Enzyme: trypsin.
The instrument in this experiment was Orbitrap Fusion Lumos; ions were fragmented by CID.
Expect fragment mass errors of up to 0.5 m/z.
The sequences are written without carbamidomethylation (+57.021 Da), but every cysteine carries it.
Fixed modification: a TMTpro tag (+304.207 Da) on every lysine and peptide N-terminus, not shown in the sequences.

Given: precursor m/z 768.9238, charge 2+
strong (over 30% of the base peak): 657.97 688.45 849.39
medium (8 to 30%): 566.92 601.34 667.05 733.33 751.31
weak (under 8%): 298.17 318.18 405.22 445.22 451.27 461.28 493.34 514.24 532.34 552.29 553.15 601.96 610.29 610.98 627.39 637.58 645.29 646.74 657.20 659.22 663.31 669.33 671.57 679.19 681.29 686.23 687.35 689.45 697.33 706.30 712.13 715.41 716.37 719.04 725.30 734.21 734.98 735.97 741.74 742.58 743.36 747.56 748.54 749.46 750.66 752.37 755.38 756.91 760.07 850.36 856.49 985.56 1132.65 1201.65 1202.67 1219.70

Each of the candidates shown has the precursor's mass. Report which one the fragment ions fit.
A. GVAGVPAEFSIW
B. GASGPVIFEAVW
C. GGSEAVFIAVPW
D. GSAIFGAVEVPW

Option A, GVAGVPAEFSIW.

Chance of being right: 99%
Fragment ions: 514.24 b3-H2O, 681.29 y5, 688.45 b5, 689.45 b5 iso1, 760.07 prec-H2O(2+), 849.39 y7, 850.36 y7 iso1, 856.49 b7, 985.56 b8, 1132.65 b9, 1201.65 b10-H2O, 1202.67 b10-H2O iso1